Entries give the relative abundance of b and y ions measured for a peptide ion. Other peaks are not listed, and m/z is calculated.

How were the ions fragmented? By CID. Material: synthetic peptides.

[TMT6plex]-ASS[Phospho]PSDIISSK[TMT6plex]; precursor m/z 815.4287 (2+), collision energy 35
301.2073 70 b1
376.2757 170 y1
388.2393 50 b2
463.3078 60 y2
489.7871 20 y7(2+)
550.3398 140 y3
555.2377 50 b3
621.8126 10 y9(2+)
652.2905 30 b4
663.4238 110 y4
665.3287 10 y10(2+)
739.3225 30 b5
776.5079 360 y5
854.3494 160 b6
891.5349 50 y6
967.4335 50 b7
978.5669 20 y7
1075.6196 999 y8
1080.5176 80 b8
1242.6180 20 y9
1254.5817 40 b10
1329.6500 20 y10

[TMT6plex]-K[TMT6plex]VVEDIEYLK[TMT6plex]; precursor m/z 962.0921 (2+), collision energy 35
376.2757 270 y1
489.3598 180 y2
515.3209 90 b5(2+)
571.8629 20 b6(2+)
587.4281 260 b1
636.3842 90 b7(2+)
652.4232 320 y3
686.4965 160 b2
717.9159 120 b8(2+)
774.4579 40 b9(2+)
781.4657 160 y4
785.5649 160 b3
894.5498 819 y5
914.6075 220 b4
1009.5767 190 y6
1029.6345 999 b5
1138.6193 150 y7
1142.7185 130 b6
1237.6877 220 y8
1271.7611 390 b7
1336.7561 300 y9
1434.8245 260 b8
1547.9086 270 b9

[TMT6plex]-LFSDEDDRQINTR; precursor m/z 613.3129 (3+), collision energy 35
343.2543 20 b1
390.2096 30 y3
394.2303 340 y6(2+)
451.7438 999 y7(2+)
490.3227 20 b2
503.2936 40 y4
509.2572 70 y8(2+)
573.7785 430 y9(2+)
577.3547 10 b3
631.3522 40 y5
668.3226 20 b9(2+)
674.8080 20 y11(2+)
692.3817 280 b4
724.8646 30 b10(2+)
748.3422 50 y12(2+)
781.8860 30 b11(2+)
821.4243 50 b5
832.4099 40 b12(2+)
936.4512 400 b6
1051.4781 70 b7

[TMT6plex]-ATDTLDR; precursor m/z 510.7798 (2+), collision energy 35
175.1190 330 y1
290.1459 20 y2
301.2073 90 b1
402.2550 60 b2
403.2299 60 y3
504.2776 999 y4
517.2819 559 b3
618.3297 120 b4
619.3046 30 y5
720.3522 70 y6
731.4137 140 b5
846.4406 809 b6

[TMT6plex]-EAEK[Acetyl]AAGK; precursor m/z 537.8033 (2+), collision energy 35
204.1343 360 y2
275.1714 360 y3
346.2085 190 y4
358.7005 10 y7(2+)
359.2128 110 b1
365.2027 529 b4(2+)
400.7212 270 b5(2+)
430.2499 180 b2
464.7505 100 b7(2+)
516.3140 869 y5
559.2925 400 b3
645.3566 100 y6
716.3937 140 y7
729.3980 589 b4
800.4352 879 b5
871.4723 999 b6
928.4937 509 b7